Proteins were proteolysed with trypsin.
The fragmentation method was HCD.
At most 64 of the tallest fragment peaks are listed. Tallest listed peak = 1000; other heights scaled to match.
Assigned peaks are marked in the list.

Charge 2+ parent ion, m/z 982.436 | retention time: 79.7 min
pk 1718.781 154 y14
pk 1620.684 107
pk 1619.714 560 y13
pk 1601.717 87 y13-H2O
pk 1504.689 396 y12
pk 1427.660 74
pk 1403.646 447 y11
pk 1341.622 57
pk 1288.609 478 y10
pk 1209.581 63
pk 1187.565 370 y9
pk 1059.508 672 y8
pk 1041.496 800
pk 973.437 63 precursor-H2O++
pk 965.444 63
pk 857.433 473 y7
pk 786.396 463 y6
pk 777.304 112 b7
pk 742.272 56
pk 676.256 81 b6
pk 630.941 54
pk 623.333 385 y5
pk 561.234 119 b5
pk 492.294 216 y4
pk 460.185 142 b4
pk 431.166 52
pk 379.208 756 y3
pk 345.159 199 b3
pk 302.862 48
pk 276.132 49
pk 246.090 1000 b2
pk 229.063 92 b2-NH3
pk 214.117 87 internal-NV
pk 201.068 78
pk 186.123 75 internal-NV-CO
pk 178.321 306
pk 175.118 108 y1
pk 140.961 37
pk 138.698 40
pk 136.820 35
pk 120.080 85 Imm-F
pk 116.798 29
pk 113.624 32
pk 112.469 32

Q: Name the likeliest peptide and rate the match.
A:
- MNVDTDTQW(ox)AYMIGFR (99%)

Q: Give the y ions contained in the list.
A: y1, y3, y4, y5, y6, y7, y8, y9, y10, y11, y12, y13 and y14.